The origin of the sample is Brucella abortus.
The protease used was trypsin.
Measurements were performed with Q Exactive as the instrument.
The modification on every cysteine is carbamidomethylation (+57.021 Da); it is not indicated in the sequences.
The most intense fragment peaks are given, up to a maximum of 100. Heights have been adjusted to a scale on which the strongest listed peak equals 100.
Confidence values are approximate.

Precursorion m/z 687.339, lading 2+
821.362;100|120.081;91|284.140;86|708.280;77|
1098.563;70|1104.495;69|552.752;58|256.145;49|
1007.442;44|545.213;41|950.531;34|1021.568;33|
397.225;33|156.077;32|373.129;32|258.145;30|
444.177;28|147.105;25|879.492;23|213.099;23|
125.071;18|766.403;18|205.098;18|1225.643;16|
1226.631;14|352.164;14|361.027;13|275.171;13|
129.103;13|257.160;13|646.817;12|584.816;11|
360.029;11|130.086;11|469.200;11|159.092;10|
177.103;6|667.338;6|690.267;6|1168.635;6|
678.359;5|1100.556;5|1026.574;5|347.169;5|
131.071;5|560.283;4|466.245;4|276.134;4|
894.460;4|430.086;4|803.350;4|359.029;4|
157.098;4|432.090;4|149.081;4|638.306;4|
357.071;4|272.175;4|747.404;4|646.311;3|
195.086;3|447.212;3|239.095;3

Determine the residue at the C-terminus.
The residue is histidine (H).

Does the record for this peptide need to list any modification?
Negative.

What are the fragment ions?
129.103 a2
156.077 y1
157.098 b2
159.092 imm. W
195.086 y2-H2O
213.099 y2
373.129 y3
397.225 int IPW
545.213 y5
552.752 y9²⁺
690.267 y6-H2O
708.280 y6
803.350 y7-H2O
821.362 y7
1007.442 y8
1104.495 y9

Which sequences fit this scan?
VGIPWLYTACGH (almost certain)